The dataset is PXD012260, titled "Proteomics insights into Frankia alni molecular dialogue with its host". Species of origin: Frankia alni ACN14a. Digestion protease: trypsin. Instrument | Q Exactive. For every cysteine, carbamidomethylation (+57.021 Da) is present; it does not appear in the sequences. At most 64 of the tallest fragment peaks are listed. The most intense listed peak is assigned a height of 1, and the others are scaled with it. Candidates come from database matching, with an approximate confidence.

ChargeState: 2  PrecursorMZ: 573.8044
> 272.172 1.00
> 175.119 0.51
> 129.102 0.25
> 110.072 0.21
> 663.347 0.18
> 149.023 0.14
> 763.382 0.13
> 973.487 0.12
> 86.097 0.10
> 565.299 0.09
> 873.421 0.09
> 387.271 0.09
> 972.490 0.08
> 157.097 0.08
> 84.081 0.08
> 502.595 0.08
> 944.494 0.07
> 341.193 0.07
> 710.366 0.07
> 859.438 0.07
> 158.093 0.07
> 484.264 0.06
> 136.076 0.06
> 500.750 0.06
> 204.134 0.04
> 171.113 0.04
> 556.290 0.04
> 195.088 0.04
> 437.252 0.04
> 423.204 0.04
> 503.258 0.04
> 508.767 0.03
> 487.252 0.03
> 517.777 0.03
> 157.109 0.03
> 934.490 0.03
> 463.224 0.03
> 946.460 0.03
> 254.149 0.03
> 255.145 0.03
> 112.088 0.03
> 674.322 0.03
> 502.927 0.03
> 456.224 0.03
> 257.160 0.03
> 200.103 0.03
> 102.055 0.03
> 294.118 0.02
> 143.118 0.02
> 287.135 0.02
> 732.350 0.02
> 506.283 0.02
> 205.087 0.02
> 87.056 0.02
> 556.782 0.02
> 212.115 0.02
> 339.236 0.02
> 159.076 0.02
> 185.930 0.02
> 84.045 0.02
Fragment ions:
- y1 +R, 175.119
- y3 +YV, 437.252
- y5 +PE, 663.347
- b2 +GV, 157.097
- b5 +NGR, 484.264
- b8 +PEY, 873.421
- b9 +V, 972.490
- y1-H2O, 157.109
- y1-NH3, 158.093
- y2-NH3, 257.160
- y7-NH3, 859.438
- y8-NH3, 973.487
- y8-NH3²⁺, 487.252
- a2, 129.102
- a9, 944.494
- E-H2O immonium, 84.045
- N immonium, 87.056
- E immonium, 102.055
- R-NH3 immonium, 112.088
- Y immonium, 136.076
Putative IDs:
1. GVNGRPEYVR 0.99
Molecular formula: C49H79N17O15
Calculated monoisotopic mass: 1145.5942 Da
Error: +0.1 ppm
Explained intensity: 39%
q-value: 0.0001
Protein match: Aldo/keto reductase (FRAAL2328, Q0RNB2)
Taxon: Frankia alni
Measured neutral mass: 1145.594 Da
Residues whose order the peaks leave open: G1-V2, N3-R5, P6-E7